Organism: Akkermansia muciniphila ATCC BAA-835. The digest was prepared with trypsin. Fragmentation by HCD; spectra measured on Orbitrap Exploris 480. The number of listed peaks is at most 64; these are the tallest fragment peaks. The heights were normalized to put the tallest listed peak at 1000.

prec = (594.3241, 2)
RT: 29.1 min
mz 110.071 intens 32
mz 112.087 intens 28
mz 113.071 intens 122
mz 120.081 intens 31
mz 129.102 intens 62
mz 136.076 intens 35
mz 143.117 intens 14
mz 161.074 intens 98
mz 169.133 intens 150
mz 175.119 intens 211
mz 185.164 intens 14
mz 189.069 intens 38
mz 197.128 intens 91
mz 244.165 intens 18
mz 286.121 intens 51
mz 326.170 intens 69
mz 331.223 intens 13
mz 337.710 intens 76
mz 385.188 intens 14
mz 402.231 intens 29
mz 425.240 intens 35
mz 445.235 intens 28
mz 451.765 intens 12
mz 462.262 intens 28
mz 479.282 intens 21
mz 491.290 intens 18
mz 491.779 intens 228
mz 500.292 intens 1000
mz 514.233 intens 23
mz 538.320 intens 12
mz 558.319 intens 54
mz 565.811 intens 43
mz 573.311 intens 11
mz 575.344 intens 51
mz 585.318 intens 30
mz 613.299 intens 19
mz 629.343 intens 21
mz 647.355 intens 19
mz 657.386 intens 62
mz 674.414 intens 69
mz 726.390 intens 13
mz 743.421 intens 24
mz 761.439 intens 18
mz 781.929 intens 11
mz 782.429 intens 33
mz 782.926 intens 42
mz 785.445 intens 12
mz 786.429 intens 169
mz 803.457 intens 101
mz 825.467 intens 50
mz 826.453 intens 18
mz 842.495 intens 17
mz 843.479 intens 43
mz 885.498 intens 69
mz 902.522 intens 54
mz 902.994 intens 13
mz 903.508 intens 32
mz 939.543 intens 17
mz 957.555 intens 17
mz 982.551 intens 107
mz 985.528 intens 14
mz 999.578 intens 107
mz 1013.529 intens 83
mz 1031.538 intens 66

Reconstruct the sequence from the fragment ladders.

Neutral mass 1186.634 Da (precursor m/z 594.3241, 2+).

y ions, from the C-terminus, starting at water plus a proton (19.018):
y1 175.119: +156.101 = R
y2 331.223: +156.104 = R
y3 462.262: +131.039 = M
y4 575.344: +113.082 = L/I
y5 674.414: +99.070 = V
y6 803.457: +129.043 = E
y7 902.522: +99.065 = V
y8 999.578: +97.056 = P
Gap between the last y ion and the whole peptide (MH+): 188.06 = a gap that may be G + M, or S + T (this step gives no order)

We read the b series from the N-terminus, starting from a proton (1.007):
b2 189.069: +188.062 = a gap that may be G + M, or S + T (this step gives no order)
b3 286.121: +97.052 = P
b4 385.188: +99.067 = V
b5 514.233: +129.045 = E
b6 613.299: +99.066 = V
b7 726.390: +113.091 = L/I
b9 1013.529: +287.139 = a gap that may be M + R, or T + W (this step gives no order)
From the last b ion to the whole peptide (MH+ - H2O): 156.10 = R

What the steps support is <188.062>PVEVLMRR; they leave the rest open. Read L as L or I.

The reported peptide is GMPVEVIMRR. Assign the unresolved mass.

GM weighs 188.062, for the gap of 188.062.
Its calculated mass is 1186.631 Da, and the precursor gives 1186.634.

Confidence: 99%
Annotation: 112.087 = immonium R-NH3, 161.074 = a2, 169.133 = int(PV-CO), 175.119 = y1, 189.069 = b2, 197.128 = int(PV), 286.121 = b3, 326.170 = int(PVE), 331.223 = y2, 337.710 = y5++, 385.188 = b4, 402.231 = y6++, 425.240 = int(PVEV), 445.235 = y3-NH3, 451.765 = y7++, 462.262 = y3, 491.290 = y8-H2O++, 491.779 = y8-NH3++, 500.292 = y8++, 514.233 = b5, 538.320 = int(PVEVI), 558.319 = y4-NH3, 565.811 = y9++, 575.344 = y4, 585.318 = precursor-H2O++, 613.299 = b6, 657.386 = y5-NH3, 674.414 = y5, 726.390 = b7, 785.445 = y6-H2O, 786.429 = y6-NH3, 803.457 = y6, 885.498 = y7-NH3, 902.522 = y7, 982.551 = y8-NH3, 985.528 = a9, 999.578 = y8, 1013.529 = b9